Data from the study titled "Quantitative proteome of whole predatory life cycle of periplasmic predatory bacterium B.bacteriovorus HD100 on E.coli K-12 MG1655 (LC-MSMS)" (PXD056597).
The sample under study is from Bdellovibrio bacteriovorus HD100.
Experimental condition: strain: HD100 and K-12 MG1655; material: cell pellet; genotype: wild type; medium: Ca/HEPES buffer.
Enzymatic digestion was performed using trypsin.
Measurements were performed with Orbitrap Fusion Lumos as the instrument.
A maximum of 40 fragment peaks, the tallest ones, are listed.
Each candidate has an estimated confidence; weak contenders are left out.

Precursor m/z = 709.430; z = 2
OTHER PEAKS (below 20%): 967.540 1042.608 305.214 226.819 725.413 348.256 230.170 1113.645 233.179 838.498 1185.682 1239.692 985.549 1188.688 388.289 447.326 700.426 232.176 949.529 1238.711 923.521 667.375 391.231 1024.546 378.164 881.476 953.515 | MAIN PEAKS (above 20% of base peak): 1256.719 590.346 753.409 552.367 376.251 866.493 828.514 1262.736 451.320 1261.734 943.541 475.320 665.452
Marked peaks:
* 451.320 = y1
* 552.367 = y2
* 665.452 = y3
* 828.514 = y4
* 943.541 = y5
* 1042.608 = y6
* 376.251 = b1
* 475.320 = b2
* 590.346 = b3
* 753.409 = b4
* 866.493 = b5
* 967.540 = b6
* 949.529 = b6-18
* 348.256 = a1
* 447.326 = a2
* 725.413 = a4
* 838.498 = a5
* 700.426 = prec-18^2+
* 378.164 = internal VDY
* 305.214 = intact tag
Candidate sequences:
  (tmtpro)-AVDYITK(tmtpro) | 99%
Modified residues: a TMTpro tag on the N-terminus and a TMTpro tag on K7
Theoretical neutral mass: 1416.8474 Da
Intensity explained: 67%
Backbone bonds with an ion: 6 of 6
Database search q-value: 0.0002
Protein match: ATP synthase gamma chain (atpG, Q6MGM6)
Residues: 133-139
Protein's organism: Bdellovibrio bacteriovorus
Precursor neutral mass: 1416.845 Da
Residues the ladder does not order: none